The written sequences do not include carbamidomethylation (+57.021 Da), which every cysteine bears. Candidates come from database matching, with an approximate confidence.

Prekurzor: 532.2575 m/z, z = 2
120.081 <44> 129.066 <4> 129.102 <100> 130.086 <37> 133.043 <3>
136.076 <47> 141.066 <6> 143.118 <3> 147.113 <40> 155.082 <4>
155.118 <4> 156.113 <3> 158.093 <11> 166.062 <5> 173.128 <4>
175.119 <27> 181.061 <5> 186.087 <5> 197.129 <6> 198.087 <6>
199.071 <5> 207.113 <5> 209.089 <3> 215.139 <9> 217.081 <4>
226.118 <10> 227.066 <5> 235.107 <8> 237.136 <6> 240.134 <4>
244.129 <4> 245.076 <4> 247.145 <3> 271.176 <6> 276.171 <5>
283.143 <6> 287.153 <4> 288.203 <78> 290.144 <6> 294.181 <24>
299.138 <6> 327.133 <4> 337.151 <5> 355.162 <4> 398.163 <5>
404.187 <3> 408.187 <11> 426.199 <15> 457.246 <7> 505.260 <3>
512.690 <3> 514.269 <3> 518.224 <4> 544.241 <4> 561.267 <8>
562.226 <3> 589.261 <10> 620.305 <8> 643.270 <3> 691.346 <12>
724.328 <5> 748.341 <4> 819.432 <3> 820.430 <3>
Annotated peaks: {"129.102": "y1-18", "136.076": "immonium Y", "120.081": "immonium F", "147.113": "y1", "130.086": "y1-17", "294.181": "y2", "426.199": "b4-18", "691.346": "y5", "589.261": "b5-18", "620.305": "y4", "457.246": "y3", "227.066": "b2-18", "276.171": "y2-18", "245.076": "b2", "355.162": "b3-18", "217.081": "a2", "820.430": "y6 13C", "819.432": "y6"}
Rank 1: EDKAYYFK
Confidence: firm
Modified residues: none; Calculated monoisotopic mass: 1062.5022 Da; Matched intensity: 53%; Bonds covered: 6 of 7; Source protein: TPR domain protein (TDE_0430, Q73QL3); Species: Treponema denticola; Precursor neutral mass: 1062.500 Da; Stretches of unproven order: E1-D2

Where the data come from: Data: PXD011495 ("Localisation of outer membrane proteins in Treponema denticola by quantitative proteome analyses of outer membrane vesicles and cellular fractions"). Source organism: Treponema denticola ATCC 35405. The sample: strain: ATCC 35405. The digest was prepared with trypsin. Instrument: Q Exactive.